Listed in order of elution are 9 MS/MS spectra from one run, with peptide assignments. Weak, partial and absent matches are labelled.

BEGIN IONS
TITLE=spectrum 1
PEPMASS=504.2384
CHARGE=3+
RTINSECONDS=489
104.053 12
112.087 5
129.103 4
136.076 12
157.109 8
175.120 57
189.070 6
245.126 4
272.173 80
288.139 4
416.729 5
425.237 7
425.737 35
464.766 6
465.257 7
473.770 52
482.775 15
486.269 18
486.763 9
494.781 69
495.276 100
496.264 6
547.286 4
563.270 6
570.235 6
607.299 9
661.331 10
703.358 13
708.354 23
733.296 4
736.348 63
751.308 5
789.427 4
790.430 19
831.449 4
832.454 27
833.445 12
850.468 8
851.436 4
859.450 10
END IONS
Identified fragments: 547.286 (y5), 661.331 (y6), 751.308 (b6), 129.103 (y1-H2O), 570.235 (b5-H2O), 733.296 (b6-H2O), 136.076 (imm(Y))
Peptide: HGEYTYVNSQGQK (prob. 0.90)
Mods: none
Mass error: +5.7 ppm
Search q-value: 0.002

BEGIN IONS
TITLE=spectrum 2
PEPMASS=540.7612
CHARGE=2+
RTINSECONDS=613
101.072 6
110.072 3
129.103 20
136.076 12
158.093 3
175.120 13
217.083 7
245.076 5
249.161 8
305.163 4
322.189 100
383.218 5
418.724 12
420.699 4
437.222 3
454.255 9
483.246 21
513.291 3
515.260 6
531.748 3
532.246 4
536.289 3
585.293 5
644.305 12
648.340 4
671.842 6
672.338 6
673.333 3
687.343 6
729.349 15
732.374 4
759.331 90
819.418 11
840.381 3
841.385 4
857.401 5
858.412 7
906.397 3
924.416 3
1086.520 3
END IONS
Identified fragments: 175.120 (y1), 322.189 (y2), 437.222 (y3), 536.289 (y4), 418.724 (y7++), 483.246 (y8++), 245.076 (b2), 644.305 (b6), 759.331 (b7), 906.397 (b8), 158.093 (y1-NH3), 305.163 (y2-NH3), 732.374 (y6-NH3), 819.418 (y7-NH3), 217.083 (a2), 531.748 (precursor-H2O++), 532.246 (precursor-NH3++)
Peptide: DESGRVDFR (prob. 0.99)
Mods: none
Mass error: +7.6 ppm
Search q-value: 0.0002
Looks chimeric with: LYKQDIQGSMAHAR, charge 3, m/z 539.95; its peaks: 383.218 (y3), 454.255 (y4), 585.293 (y5), 648.340 (b5), 729.349 (y7)

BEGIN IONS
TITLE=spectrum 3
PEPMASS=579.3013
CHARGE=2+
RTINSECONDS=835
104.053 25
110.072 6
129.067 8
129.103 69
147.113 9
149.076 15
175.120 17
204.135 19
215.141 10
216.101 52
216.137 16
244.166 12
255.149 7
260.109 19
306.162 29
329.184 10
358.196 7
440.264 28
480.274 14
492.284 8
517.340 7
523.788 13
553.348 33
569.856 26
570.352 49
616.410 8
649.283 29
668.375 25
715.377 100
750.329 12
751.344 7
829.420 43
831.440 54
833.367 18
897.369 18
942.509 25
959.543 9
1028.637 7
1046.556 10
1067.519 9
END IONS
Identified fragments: 175.120 (y1), 715.377 (y6), 358.196 (y6++), 829.420 (y7), 942.509 (y8), 216.101 (b2), 329.184 (b3)
Peptide: TNLNPNSLER (prob. 0.90)
Mods: none
Mass error: +3.8 ppm
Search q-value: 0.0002

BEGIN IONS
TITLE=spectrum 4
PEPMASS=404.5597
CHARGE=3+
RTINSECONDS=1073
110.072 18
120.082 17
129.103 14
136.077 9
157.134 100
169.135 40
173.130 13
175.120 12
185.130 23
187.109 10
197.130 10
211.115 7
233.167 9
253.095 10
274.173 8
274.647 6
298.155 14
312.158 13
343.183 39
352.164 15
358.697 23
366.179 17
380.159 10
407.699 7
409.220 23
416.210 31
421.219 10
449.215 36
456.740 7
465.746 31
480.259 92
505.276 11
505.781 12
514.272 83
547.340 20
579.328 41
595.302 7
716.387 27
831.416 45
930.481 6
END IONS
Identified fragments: 175.120 (y1), 409.220 (y3), 480.259 (y4), 579.328 (y5), 716.387 (y6), 358.697 (y6++), 831.416 (y7), 416.210 (y7++), 930.481 (y8), 465.746 (y8++), 514.272 (y9++), 343.183 (y9+++), 185.130 (b2), 407.699 (y7-NH3++), 456.740 (y8-H2O++), 157.134 (a2), 169.135 (int(PV-CO)), 197.130 (int(PV)), 253.095 (int(DH)), 312.158 (int(PVD)), 352.164 (int(VDH)), 449.215 (int(PVDH)), 110.072 (imm(H)), 120.082 (imm(F))
Peptide: ALPVDHVAFSR (prob. 0.99)
Mods: none
Mass error: +9.4 ppm
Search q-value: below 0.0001

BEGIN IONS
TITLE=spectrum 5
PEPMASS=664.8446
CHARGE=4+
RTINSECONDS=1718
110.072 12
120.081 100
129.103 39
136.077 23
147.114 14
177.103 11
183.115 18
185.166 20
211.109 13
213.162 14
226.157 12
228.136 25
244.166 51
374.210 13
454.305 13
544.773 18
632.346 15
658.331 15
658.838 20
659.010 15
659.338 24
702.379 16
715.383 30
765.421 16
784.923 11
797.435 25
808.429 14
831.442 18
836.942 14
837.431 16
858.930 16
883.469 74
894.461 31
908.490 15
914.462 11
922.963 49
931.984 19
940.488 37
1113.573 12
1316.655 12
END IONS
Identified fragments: 147.114 (y1), 374.210 (y6++), 544.773 (y9++), 831.442 (b7), 784.923 (b13++), 129.103 (y1-H2O), 632.346 (y5-H2O), 702.379 (b12-H2O++), 120.081 (imm(F)), 136.077 (imm(Y))
Peptide: TRSPFLEKYADLFPEDPM[Oxidation]KEVK (prob. 0.60); something unlisted (prob. 0.40)

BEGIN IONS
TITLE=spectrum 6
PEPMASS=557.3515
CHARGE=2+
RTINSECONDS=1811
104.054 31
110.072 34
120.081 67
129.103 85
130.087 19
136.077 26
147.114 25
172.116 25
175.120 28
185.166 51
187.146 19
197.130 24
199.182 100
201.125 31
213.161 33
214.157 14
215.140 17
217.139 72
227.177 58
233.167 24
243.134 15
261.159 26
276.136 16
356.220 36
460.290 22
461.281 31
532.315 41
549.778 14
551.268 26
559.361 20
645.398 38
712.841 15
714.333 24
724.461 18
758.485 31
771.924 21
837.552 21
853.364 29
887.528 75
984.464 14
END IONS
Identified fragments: 147.114 (y1), 261.159 (y2), 461.281 (y4), 532.315 (y5), 645.398 (y6), 758.485 (y7), 887.528 (y8), 227.177 (b2), 356.220 (b3), 129.103 (y1-H2O), 130.087 (y1-NH3), 199.182 (a2)
Peptide: LLELLATVNK (prob. 0.99)
Mods: none
Mass error: +7.1 ppm
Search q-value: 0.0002

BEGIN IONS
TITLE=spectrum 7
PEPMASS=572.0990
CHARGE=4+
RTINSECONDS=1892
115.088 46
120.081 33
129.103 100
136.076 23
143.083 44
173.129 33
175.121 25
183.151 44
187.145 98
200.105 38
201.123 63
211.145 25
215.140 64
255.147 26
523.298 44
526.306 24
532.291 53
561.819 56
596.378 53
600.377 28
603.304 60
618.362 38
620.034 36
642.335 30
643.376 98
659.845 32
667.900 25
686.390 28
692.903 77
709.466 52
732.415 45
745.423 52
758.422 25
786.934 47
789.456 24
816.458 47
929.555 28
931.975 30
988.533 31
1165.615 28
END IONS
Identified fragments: 600.377 (y6), 526.306 (y10++), 561.819 (y11++), 618.362 (y12++), 667.900 (y13++), 732.415 (y14++), 929.555 (y18++), 620.034 (y18+++), 596.378 (b6), 709.466 (b7), 129.103 (y1-H2O)
Peptide: LKVSPAILEVLAEGKHPLGSVK (prob. 0.90)
Mods: none
Mass error: +6.6 ppm
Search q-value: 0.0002

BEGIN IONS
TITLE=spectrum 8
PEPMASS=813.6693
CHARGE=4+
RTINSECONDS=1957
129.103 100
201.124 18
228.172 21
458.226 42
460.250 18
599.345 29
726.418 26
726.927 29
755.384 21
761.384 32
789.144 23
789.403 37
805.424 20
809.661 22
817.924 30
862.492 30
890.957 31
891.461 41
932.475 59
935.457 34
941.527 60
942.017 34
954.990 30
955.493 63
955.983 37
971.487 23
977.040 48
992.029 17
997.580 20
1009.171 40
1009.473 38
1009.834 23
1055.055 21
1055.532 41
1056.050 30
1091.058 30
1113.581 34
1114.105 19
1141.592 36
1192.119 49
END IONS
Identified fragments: 460.250 (y7++), 890.957 (y14++), 954.990 (y15++), 1055.055 (y17++), 228.172 (b2), 458.226 (b4), 971.487 (b9), 891.461 (y14++ M+1), 955.493 (y15++ M+1)
Peptide: VKDDPDSITTASIQFLNKTEEERQSMIR (prob. 0.90)
Mods: none
Mass error: +10.5 ppm
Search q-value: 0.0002

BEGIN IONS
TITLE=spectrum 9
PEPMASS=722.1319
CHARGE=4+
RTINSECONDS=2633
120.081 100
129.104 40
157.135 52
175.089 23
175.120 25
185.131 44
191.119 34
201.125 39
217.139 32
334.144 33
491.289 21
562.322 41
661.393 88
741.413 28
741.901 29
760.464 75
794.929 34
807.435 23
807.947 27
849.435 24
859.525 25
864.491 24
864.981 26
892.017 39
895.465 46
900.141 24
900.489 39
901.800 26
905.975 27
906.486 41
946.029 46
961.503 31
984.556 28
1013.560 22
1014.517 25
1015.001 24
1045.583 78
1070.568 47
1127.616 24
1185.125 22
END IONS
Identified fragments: 175.120 (y1), 900.489 (y7), 1013.560 (y8), 741.413 (y12++), 849.435 (y14++), 905.975 (y15++), 1070.568 (y18++), 334.144 (b3), 191.119 (a2), 120.081 (imm(F))
Peptide: FADIADIDTLITDNRTPLHFLEQAR (prob. 0.90)
Mods: none
Mass error: +9.2 ppm
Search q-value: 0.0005

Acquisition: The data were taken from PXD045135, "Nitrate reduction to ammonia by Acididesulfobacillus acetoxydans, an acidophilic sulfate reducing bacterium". Species: Acididesulfobacillus acetoxydans. Conditions of this sample: strain: DSM 29876; material: cells; medium: anoxic basal medium with glycerol and yeast extract; time: mid-exponential phase; treatment: nitrate as electron acceptor (20 mM nitrate). The sample was digested using trypsin. Instrument: Orbitrap Exploris 480; fragmentation: HCD.